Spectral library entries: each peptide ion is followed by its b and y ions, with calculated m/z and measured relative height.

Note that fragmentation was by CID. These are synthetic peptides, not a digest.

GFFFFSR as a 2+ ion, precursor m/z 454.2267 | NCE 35
  175.12/20 (y1)
  205.10/300 (b2)
  262.15/100 (y2)
  352.17/870 (b3)
  409.22/370 (y3)
  425.72/250 (y6^2)
  499.23/190 (b4)
  556.29/650 (y4)
  646.30/90 (b5)
  703.36/1000 (y5)
  733.33/30 (b6)

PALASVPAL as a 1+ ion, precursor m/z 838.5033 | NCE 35
  282.18/151 (b3)
  300.19/94 (y3)
  353.22/377 (b4)
  399.26/38 (y4)
  440.25/132 (b5)
  539.32/1000 (b6)
  636.37/38 (b7)
  670.41/19 (y7)
  707.41/57 (b8)

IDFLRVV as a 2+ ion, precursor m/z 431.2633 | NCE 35
  217.15/60 (y2)
  229.12/520 (b2)
  317.21/110 (y5^2)
  323.19/20 (b5^2)
  372.72/140 (b6^2)
  373.26/300 (y3)
  374.72/40 (y6^2)
  376.19/140 (b3)
  486.34/240 (y4)
  489.27/80 (b4)
  633.41/1000 (y5)
  645.37/60 (b5)
  744.44/120 (b6)
  748.44/110 (y6)

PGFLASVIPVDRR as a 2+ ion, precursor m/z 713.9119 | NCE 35
  302.15/269 (b3)
  331.22/1000 (y2)
  415.23/231 (b4)
  427.76/51 (y7^2)
  446.25/13 (y3)
  471.28/128 (y8^2)
  486.27/513 (b5)
  506.80/90 (y9^2)
  545.32/38 (y4)
  563.34/141 (y10^2)
  573.30/154 (b6)
  626.86/269 (b12^2)
  636.87/192 (y11^2)
  642.37/397 (y5)
  665.39/218 (y12^2)
  672.37/333 (b7)
  755.45/141 (y6)
  785.46/641 (b8)
  854.52/51 (y7)
  882.51/90 (b9)
  941.55/103 (y8)
  981.58/64 (b10)
  1012.59/90 (y9)
  1096.60/667 (b11)
  1125.67/26 (y10)
  1252.70/167 (b12)
  1272.74/51 (y11)

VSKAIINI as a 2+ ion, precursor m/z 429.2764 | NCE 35
  132.10/150 (y1)
  187.11/190 (b2)
  246.14/630 (y2)
  306.71/10 (b6^2)
  315.20/90 (b3)
  336.23/20 (y6^2)
  359.23/550 (y3)
  363.73/420 (b7^2)
  379.74/10 (y7^2)
  386.24/90 (b4)
  472.31/60 (y4)
  499.32/700 (b5)
  543.35/90 (y5)
  612.41/1000 (b6)
  671.45/410 (y6)
  726.45/800 (b7)
  758.48/250 (y7)

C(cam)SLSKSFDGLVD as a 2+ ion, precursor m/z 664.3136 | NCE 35
  233.11/136 (y2)
  248.07/37 (b2)
  332.16/25 (b6^2)
  361.15/74 (b3)
  403.22/49 (y4)
  440.72/12 (y8^2)
  448.19/74 (b4)
  463.21/25 (b8^2)
  484.24/49 (y9^2)
  491.72/25 (b9^2)
  518.25/74 (y5)
  540.78/309 (y10^2)
  548.26/556 (b10^2)
  576.28/136 (b5)
  584.30/506 (y11^2)
  597.79/1000 (b11^2)
  752.35/37 (y7)
  810.38/74 (b7)
  880.44/62 (y8)
  925.41/74 (b8)
  967.47/111 (y9)
  982.43/49 (b9)
  1080.56/62 (y10)
  1095.51/481 (b10)

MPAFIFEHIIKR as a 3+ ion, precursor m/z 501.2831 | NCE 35
  300.14/20 (b3)
  333.72/30 (y5^2)
  416.30/30 (y3)
  447.21/10 (b4)
  471.78/50 (y7^2)
  487.23/70 (b8^2)
  528.32/80 (y8^2)
  529.38/30 (y4)
  543.78/10 (b9^2)
  601.86/130 (y9^2)
  637.37/320 (y10^2)
  666.44/30 (y5)
  685.90/1000 (y11^2)

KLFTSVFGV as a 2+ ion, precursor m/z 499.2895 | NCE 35
  175.11/330 (y2)
  242.19/70 (b2)
  289.17/20 (b5^2)
  322.18/760 (y3)
  389.25/260 (b3)
  412.24/30 (b7^2)
  421.24/110 (y4)
  440.75/130 (b8^2)
  490.30/880 (b4)
  508.28/110 (y5)
  577.33/120 (b5)
  609.32/290 (y6)
  676.40/1000 (b6)
  756.39/160 (y7)
  823.47/970 (b7)
  880.49/390 (b8)